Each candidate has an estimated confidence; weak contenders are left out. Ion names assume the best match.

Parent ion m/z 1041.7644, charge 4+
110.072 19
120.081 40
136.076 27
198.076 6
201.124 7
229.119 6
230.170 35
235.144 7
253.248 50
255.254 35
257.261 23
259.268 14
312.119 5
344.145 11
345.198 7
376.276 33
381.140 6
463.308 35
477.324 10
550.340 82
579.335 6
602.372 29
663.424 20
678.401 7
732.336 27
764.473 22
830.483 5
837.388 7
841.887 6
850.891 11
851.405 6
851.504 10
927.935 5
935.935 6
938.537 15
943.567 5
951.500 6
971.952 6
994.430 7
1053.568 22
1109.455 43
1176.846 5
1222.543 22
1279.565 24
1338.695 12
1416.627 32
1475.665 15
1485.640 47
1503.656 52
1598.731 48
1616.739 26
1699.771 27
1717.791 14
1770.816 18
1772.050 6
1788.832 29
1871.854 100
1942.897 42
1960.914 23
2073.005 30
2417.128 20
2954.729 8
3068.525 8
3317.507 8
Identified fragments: 376.276 -> y1 +K[TMT6plex], 463.308 -> y2 +S, 550.340 -> y3 +S, 663.424 -> y4 +I, 764.473 -> y5 +T, 851.504 -> y6 +S, 938.537 -> y7 +S, 1053.568 -> y8 +D, 1338.695 -> y11 +GDI, 345.198 -> b1 +[TMT6plex]-D, 732.336 -> b5, 994.430 -> b7 +FD, 1109.455 -> b8 +D, 1222.543 -> b9 +I, 1279.565 -> b10 +G, 1416.627 -> b11 +H, 1503.656 -> b12 +S, 1616.739 -> b13 +I, 1717.791 -> b14 +T, 1788.832 -> b15 +A, 1960.914 -> b17 +TA, 2417.128 -> b21, 1485.640 -> b12-H2O, 1598.731 -> b13-H2O, 1699.771 -> b14-H2O, 850.891 -> b14-NH3 2+, 1770.816 -> b15-H2O, 1871.854 -> b16-H2O, 1942.897 -> b17-H2O, 971.952 -> b17-H2O 2+, 1475.665 -> a12, 201.124 -> int(SI), 229.119 -> int(DI), 344.145 -> int(DDI), 110.072 -> immonium H, 120.081 -> immonium F, 136.076 -> immonium Y, 230.170 -> cleaved tag
Proposed peptide: [TMT6plex]-DASNDFDDIGHSITATALLDDFYVGDIDSSTISSK[TMT6plex]
Certainty: 99%
PTMs: a TMT 6/10/11-plex tag on the N-terminus and a TMT 6/10/11-plex tag on K35; Formula: C175[13C]8H281N41[15N]2O67; Mass error: +4.1 ppm; Matched intensity: 77%; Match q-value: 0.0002

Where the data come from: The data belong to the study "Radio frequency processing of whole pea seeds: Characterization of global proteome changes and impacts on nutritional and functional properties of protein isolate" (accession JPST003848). Source organism: Lathyrus oleraceus subsp. oleraceus. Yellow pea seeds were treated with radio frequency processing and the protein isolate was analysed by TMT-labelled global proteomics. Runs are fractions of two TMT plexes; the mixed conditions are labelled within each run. Sample conditions: material: seed protein isolate. The digestion used trypsin. Instrument: Q Exactive.